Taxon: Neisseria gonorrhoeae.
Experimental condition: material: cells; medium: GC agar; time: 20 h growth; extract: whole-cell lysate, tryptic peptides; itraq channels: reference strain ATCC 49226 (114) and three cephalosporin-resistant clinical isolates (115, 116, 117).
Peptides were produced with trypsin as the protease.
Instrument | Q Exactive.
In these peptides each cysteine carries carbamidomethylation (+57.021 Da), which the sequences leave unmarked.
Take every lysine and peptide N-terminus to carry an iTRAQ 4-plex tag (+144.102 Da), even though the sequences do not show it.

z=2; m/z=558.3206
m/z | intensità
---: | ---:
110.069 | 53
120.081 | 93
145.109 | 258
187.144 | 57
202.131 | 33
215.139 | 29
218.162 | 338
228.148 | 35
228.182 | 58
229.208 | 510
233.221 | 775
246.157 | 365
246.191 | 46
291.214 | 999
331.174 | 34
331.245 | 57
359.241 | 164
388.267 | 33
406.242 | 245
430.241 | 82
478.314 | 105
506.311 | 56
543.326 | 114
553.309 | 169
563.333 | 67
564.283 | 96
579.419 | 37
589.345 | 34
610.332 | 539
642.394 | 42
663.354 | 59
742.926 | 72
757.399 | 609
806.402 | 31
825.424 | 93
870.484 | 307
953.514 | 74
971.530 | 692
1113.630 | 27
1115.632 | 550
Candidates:
1) TLFGFDK (secure)
Molecular formula: C48[13C]6H82N10[15N]2O13
Calculated mass: 1114.6266 Da
Error: +0.0 ppm
Intensity explained: 62%
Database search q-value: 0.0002
Observed mass: 1114.627 Da
Order taken from the database: none
Peak annotations: [(120.081, "F immonium"), (145.109, "intact tag"), (218.162, "a1"), (246.157, "b1"), (291.214, "y1"), (331.245, "a2"), (359.241, "b2"), (406.242, "y2"), (478.314, "a3"), (506.311, "b3"), (553.309, "y3"), (563.333, "b4"), (610.332, "y4"), (757.399, "y5"), (825.424, "b6"), (870.484, "y6"), (1115.632, "precursor")]